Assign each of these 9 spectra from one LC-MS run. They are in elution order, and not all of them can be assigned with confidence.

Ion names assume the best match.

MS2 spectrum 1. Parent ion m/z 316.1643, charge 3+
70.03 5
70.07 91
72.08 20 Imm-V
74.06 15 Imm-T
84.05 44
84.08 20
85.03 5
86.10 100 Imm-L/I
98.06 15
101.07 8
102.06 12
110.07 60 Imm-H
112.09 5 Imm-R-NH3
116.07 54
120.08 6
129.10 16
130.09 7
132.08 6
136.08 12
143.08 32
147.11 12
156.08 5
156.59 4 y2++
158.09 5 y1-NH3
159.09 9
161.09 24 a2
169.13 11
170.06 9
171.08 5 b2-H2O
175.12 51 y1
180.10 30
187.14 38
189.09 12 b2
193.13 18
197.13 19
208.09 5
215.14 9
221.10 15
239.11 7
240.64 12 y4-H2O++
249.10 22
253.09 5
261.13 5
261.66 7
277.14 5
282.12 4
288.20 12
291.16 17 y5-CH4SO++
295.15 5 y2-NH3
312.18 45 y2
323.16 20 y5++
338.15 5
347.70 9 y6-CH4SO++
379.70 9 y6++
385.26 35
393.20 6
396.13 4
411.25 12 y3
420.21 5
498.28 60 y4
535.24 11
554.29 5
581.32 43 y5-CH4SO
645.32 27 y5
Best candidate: STIM(ox)SVHR
How sure: high, 99%
Precursor mass error: +0.9 ppm | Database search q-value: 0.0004 | Protein's organism: Mus musculus | Termini: one end was not made by the enzyme

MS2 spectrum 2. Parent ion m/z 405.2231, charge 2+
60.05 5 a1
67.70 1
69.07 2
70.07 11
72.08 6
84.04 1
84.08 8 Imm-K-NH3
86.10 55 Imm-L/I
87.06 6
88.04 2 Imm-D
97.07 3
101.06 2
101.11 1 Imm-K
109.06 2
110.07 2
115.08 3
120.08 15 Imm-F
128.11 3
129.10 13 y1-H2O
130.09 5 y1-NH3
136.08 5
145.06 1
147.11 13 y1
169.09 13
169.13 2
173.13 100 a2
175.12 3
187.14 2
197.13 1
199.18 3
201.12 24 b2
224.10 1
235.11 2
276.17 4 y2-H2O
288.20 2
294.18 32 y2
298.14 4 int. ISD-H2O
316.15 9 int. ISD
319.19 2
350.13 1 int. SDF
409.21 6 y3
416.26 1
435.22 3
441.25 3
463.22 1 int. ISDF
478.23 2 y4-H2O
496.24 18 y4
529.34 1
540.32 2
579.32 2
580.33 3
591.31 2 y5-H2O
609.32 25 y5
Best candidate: SLISDFK
How sure: high, 98%
Precursor mass error: -1.8 ppm | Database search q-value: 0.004 | Termini: one end was not made by the enzyme

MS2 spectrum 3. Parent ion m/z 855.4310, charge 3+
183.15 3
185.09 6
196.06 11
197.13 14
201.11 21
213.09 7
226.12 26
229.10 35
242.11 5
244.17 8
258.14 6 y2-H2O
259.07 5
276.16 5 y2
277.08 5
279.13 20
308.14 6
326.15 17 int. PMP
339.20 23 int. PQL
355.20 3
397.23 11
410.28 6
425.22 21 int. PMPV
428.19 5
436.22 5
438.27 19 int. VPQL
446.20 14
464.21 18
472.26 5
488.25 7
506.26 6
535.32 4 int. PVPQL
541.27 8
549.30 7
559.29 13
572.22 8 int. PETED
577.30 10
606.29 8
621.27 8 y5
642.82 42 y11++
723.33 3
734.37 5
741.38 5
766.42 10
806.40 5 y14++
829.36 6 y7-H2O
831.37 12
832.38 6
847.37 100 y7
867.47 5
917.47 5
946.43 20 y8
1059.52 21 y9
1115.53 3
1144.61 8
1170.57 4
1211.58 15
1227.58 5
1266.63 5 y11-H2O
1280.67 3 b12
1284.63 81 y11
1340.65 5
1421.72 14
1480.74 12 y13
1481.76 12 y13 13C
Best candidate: VSLNQEGKPMPVPQLVPETEDEK
How sure: fairly high, 90%
Precursor mass error: -5.0 ppm | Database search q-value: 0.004 | Protein's organism: Mus musculus | Termini: one end was not made by the enzyme

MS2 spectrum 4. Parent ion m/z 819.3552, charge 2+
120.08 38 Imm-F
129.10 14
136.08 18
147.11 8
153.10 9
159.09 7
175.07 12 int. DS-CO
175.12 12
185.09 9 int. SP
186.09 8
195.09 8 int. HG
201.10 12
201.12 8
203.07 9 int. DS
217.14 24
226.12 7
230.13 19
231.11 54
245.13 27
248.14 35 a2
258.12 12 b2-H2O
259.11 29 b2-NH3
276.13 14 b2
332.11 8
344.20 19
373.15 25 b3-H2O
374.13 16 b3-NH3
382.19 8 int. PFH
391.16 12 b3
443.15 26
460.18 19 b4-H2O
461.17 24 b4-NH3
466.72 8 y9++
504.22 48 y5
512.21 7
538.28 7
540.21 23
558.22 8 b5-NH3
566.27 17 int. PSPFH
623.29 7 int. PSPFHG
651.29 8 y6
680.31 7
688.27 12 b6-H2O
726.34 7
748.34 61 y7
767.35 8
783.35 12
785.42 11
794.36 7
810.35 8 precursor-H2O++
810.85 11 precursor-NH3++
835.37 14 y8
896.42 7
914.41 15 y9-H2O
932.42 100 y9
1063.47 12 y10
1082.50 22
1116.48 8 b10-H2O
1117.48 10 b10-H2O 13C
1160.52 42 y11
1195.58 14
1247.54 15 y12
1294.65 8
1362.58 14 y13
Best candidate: QFDSPMPSPFHGGSF
How sure: high, 99%
Precursor mass error: -1.3 ppm | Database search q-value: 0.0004 | Protein's organism: Mus musculus | Termini: one end was not made by the enzyme

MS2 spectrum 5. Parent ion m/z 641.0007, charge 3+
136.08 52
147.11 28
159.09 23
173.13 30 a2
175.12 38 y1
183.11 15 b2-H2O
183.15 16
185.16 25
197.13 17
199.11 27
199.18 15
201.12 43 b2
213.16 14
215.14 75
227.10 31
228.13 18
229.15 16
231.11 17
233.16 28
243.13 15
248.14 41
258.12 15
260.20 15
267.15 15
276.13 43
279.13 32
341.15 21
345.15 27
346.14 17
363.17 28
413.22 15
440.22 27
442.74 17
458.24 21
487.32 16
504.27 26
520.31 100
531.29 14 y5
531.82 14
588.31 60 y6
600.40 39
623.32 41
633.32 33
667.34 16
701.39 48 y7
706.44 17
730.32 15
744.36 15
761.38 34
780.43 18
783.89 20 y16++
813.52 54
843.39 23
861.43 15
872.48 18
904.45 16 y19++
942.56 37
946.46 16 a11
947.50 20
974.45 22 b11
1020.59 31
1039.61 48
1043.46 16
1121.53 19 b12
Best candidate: LSGPPDASGAVFVLGGEGLR with a sodium ion in place of a proton (+21.982 Da); the site is not settled
How sure: low, 40%

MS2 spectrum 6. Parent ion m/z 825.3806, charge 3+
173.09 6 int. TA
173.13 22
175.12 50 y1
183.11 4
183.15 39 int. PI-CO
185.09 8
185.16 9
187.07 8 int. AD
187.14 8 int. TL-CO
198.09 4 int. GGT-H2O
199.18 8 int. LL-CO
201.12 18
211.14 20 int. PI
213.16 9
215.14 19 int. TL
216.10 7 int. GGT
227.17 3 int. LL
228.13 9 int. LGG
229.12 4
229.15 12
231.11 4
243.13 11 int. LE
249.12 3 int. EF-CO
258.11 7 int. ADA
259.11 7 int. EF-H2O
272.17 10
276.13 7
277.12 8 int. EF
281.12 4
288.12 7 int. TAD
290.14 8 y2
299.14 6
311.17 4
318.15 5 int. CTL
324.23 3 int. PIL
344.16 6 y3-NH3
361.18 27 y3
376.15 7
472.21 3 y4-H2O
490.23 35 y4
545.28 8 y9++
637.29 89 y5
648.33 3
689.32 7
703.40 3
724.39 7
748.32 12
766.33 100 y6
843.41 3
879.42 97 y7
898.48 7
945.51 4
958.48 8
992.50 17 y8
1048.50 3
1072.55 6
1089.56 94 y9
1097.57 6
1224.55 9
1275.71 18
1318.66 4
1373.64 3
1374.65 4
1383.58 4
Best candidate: FCTLLGGTTADAMCPILEFEADR
How sure: fairly high, 85%
Precursor mass error: -5.2 ppm | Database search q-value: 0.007 | Protein's organism: Mus musculus

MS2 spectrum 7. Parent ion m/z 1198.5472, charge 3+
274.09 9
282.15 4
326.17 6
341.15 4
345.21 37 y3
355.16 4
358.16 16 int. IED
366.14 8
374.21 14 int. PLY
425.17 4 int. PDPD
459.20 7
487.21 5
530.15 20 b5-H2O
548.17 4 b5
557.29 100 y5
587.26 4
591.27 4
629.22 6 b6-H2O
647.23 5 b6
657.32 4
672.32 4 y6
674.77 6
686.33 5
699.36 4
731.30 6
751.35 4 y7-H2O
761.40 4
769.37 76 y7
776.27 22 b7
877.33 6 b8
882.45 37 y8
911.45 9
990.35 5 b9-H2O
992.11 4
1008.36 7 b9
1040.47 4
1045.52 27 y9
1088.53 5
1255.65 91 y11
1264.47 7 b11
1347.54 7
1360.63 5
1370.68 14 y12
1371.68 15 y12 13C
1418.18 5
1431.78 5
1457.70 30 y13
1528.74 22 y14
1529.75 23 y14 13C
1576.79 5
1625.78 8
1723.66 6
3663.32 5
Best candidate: EMDGDVETMQQTIEDLEVASDPLYLPDPDPTK at M+2
How sure: fairly high, 95%
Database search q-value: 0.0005 | Protein's organism: Mus musculus

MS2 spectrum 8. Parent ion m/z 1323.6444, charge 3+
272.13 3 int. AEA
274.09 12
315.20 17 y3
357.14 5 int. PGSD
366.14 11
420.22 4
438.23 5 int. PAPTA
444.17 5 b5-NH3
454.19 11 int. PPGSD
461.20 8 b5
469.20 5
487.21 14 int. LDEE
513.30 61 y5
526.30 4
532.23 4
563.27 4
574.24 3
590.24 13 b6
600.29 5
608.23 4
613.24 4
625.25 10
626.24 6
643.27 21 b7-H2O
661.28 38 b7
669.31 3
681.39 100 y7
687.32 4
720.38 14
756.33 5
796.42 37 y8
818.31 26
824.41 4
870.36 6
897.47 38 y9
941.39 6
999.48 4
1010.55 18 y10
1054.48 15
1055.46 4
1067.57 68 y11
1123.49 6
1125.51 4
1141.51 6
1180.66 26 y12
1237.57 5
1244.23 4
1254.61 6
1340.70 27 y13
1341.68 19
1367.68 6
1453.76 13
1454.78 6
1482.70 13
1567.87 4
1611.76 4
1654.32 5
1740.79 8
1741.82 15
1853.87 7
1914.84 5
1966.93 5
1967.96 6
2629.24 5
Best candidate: SSSQAEAPPGSDSTNNALSLLDEELLC(cam)LGLTDPAPTAPK at M+2
How sure: low, 55%
Alternative assignments: SSSQAEAPPGSDSTNN(deam)ALSLLDEELLC(cam)LGLTDPAPTAPK at M+1 (very low, 20%); SSSQAEAPPGSDSTN(deam)NALSLLDEELLC(cam)LGLTDPAPTAPK at M+1 (very low, 15%)
The extra dalton could be deamidation or an isotope peak.
Protein's organism: Mus musculus

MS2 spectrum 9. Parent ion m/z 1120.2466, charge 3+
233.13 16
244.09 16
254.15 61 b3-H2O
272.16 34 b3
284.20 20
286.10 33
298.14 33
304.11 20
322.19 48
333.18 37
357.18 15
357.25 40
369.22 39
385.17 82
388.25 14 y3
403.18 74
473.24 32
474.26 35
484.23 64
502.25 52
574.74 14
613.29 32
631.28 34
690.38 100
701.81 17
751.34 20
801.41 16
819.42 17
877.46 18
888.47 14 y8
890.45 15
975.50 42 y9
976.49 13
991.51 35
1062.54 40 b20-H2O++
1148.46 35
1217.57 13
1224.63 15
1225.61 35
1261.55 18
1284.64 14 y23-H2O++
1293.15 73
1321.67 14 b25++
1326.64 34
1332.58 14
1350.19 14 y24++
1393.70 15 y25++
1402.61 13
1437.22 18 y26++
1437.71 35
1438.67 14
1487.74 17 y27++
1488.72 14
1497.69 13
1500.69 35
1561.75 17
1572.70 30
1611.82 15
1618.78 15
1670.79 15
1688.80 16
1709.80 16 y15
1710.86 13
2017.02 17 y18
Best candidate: LTGLTSSIPDMILGHLFSQ(deam)EELSGNSELIQK
How sure: very low, 30%
Alternative assignments: LTGLTSSIPDMILGHLFSQEELSGNSELIQK at M+1 (very low, 25%); LTGLTSSIPDMILGHLFSQEELSGN(deam)SELIQK (very low, 5%)

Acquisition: Sampled organism(s): Mus musculus. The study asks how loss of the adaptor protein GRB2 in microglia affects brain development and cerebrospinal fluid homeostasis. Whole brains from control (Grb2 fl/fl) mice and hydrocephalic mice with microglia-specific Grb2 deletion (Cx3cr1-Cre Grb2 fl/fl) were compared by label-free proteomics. Sample details: material: whole brain; genotype: wild type (Grb2 fl/fl control). Enzyme: trypsin. MS instrument: Q Exactive Plus | fragmentation: HCD.